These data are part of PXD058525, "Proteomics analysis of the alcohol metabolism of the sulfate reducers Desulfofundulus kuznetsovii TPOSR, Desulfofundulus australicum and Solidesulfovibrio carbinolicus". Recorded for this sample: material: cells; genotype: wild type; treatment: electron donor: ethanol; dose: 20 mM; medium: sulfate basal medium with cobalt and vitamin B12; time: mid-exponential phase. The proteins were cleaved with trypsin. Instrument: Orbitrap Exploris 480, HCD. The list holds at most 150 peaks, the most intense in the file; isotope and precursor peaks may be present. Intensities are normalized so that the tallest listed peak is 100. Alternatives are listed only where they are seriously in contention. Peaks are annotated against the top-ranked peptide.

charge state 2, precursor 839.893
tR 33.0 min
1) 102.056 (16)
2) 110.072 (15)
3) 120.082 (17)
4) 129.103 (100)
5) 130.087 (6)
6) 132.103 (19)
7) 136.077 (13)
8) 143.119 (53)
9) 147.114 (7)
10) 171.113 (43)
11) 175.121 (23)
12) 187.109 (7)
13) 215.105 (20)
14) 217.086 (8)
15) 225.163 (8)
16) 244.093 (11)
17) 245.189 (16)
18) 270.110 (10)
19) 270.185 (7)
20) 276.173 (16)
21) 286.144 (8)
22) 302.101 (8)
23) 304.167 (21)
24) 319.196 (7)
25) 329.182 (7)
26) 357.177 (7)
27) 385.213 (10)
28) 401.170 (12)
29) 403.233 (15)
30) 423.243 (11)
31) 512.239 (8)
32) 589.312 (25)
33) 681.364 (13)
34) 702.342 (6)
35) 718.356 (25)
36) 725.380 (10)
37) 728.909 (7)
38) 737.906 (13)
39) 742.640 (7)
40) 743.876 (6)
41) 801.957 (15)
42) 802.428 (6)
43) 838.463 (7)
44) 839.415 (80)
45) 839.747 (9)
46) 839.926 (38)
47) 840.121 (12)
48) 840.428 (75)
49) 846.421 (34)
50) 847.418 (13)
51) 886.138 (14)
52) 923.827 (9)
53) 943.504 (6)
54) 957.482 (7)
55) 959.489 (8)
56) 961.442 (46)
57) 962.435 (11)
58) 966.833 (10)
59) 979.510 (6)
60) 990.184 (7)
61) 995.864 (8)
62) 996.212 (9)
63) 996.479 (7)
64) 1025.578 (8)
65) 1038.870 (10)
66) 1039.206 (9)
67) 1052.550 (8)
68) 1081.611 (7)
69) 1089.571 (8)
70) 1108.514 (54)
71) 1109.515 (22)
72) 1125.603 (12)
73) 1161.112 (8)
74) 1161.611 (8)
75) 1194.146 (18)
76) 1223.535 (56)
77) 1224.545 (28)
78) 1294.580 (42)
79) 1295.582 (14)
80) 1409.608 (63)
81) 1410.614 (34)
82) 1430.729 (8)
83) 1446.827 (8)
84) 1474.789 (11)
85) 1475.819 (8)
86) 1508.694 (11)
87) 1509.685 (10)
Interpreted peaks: y11 (1409.608), y9 (1223.535), y8 (1108.514), a2 (143.119), b9 (961.442), b2 (171.113), y10 (1294.580), y6 (846.421), y11 13C (1410.614), y9 13C (1224.545), y4 (589.312), y5 (718.356), y1 (175.121), y8 13C (1109.515), y2 (304.167), int. VD (215.105), imm(F) (120.082), imm(E) (102.056), y3 (403.233), y10 13C (1295.582), y6 13C (847.418), int. VDAD (401.170), int. DQ (244.093), y12 (1508.694), y12 13C (1509.685), b4 (385.213), int. DAD (302.101), int. VDA (286.144), b3 (270.185), int. VD-28 (187.109)
Matches: {"GIVDADFDQEWVER": 0.99}
PTMs: none; Chemical formula: C74H107N19O26; Theoretical neutral mass: 1677.7635 Da; Explained intensity: 48%; Bond coverage: 11 of 13; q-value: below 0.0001; Protein: Phosphomannomutase (C3Y92_12555, A0A4P6HLJ6); Location: 16-29; Measured neutral mass: 1677.771 Da; Stretches of unproven order: G1-I2, F7-D8